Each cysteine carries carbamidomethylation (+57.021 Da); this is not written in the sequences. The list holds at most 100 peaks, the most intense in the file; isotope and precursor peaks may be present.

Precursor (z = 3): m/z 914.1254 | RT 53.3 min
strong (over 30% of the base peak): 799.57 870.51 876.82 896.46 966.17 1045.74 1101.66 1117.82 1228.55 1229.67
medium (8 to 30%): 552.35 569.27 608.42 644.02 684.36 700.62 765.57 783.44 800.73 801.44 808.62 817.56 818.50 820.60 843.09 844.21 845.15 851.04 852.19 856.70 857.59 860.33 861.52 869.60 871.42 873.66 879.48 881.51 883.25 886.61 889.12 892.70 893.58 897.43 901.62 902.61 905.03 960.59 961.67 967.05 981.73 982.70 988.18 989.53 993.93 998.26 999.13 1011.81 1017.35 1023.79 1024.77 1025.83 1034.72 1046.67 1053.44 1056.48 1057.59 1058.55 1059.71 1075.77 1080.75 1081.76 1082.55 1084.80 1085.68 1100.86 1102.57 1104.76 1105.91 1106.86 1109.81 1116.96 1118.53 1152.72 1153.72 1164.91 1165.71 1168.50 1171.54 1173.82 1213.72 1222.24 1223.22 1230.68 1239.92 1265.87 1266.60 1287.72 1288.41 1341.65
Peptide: LPALQQGAHGELLALGDWWEHNER
Assignment confidence: very strong, 99%
Mods: none
Calculated mass: 2739.3517 Da
Precursor mass error: +1.0 ppm
Backbone bonds with an ion: 13 of 23
Taxon: Chlamydomonas reinhardtii
Stretches of unproven order: A3-L4, G7-A8, H9-L12, L13-A14, E20-R24
Fragment matches:
b12++ 608.42
y5 684.36
b14++ 700.62
b17++ 843.09
y6 870.51
y6 iso1 871.42
y23+++ 876.82
y16++ 981.73
y18++ 1045.74
y7 1056.48
y19++ 1109.81
y8 1171.54
y20++ 1173.82
y9 1228.55
y9 iso1 1229.67
y22++ 1265.87
y10 1341.65

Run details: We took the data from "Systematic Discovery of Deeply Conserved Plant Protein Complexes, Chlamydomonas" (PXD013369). The material is from Chlamydomonas reinhardtii. Proteolytic enzyme: trypsin. Precursors were fragmented using CID. Fragment masses are of low resolution, good to about 0.5 m/z.